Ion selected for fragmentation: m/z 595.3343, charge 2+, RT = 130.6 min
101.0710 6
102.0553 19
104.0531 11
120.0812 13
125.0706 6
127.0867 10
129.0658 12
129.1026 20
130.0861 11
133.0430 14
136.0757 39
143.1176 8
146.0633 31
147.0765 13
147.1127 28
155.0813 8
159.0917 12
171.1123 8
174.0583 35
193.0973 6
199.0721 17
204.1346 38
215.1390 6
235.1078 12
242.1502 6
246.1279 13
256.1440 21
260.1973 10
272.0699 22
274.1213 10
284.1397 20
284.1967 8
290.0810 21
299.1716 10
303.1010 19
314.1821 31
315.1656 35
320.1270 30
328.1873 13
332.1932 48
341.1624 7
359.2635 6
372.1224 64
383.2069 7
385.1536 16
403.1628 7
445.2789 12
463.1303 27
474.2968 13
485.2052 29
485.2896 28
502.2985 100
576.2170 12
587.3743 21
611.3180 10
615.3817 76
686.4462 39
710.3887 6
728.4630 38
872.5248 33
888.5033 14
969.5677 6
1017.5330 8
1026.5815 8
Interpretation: YGPWVLDVIK (85%); else YGPWVIDVIK (15%)
The I/L forms fit the peaks equally well.
Formula: C59H88N12O14; Monoisotopic mass: 1188.6543 Da; Mass error: -0.2 ppm; Cleavages seen: 9 of 9; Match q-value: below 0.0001; Residues the ladder does not order: none
Ions assigned (first sequence): 129.1026 y1-H2O, 130.0861 y1-NH3, 136.0757 Y immonium, 147.1127 y1, 159.0917 W immonium, 193.0973 a2, 260.1973 y2, 328.1873 internal VLD, 341.1624 internal GPW, 359.2635 y3, 383.2069 internal PWV, 474.2968 y4, 485.2896 y8++, 587.3743 y5, 611.3180 internal PWVLD, 686.4462 y6, 710.3887 internal PWVLDV, 872.5248 y7, 969.5677 y8, 1026.5815 y9

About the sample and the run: The sample derives from Dreissena rostriformis bugensis. Sample details: material: digestive gland. The digestion used trypsin. Instrument of acquisition: Q Exactive HF-X.